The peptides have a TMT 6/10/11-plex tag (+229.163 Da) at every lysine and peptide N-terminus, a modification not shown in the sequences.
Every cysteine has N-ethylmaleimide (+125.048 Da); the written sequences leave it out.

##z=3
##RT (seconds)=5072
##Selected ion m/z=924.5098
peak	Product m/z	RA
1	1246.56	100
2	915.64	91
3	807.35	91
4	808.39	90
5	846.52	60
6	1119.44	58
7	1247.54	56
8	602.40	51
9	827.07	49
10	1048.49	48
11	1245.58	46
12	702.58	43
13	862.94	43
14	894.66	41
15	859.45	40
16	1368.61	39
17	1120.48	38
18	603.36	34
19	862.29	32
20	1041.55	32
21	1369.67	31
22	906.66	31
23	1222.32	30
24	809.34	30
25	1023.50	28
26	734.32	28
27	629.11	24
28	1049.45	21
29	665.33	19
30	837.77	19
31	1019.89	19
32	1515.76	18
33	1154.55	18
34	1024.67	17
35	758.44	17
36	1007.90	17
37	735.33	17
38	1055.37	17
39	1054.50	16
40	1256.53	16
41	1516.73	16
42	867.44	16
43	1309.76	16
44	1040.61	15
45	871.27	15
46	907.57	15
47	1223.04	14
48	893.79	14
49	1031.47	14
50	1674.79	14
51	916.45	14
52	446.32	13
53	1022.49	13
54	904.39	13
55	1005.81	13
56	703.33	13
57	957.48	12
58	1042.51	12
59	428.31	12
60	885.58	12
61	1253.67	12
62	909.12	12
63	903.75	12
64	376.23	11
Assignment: VVNSETPVVVDFHAQRVPAPQPR, probability 0.90
Theoretical neutral mass: 2770.5081 Da; Explained intensity: 36%; Cleavages seen: 12 of 22; From protein: Thioredoxin 2 (Txn2, Q3TUS3); Neutral mass: 2770.508 Da; Stretches of unproven order: N3-E5, P7-V8, Q15-V17, P18-R23
Labelled peaks: y10 (1119.44), b13²⁺ (827.07), y9 (1048.49), y12²⁺ (702.58), b14²⁺ (862.94), b6 or y15²⁺ (859.45), b11 (1368.61), y10 M+1 (1120.48), b11 M+1 (1369.67), y22²⁺ (1222.32), y11²⁺ or b4 (629.11), y9 M+1 (1049.45), y6 (665.33), b12 (1515.76), b9 (1154.55), b12²⁺ or b5 (758.44), y18²⁺ (1007.90), b8 (1055.37), b17²⁺ (1054.50), y11 (1256.53), b12 M+1 (1516.73), y9-NH3 (1031.47), y17²⁺ (957.48), b2 (428.31), b10 (1253.67)

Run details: The sample comes from Mus musculus. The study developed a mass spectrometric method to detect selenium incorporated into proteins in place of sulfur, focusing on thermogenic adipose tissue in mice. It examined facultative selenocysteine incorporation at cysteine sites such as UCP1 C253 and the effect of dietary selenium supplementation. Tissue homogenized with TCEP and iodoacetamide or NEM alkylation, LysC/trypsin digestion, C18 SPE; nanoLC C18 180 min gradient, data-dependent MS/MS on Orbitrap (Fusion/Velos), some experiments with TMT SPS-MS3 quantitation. The protease used was trypsin. The instrument in this experiment was LTQ Orbitrap Velos; ions were fragmented by CID. Fragment tolerance: 0.5 m/z.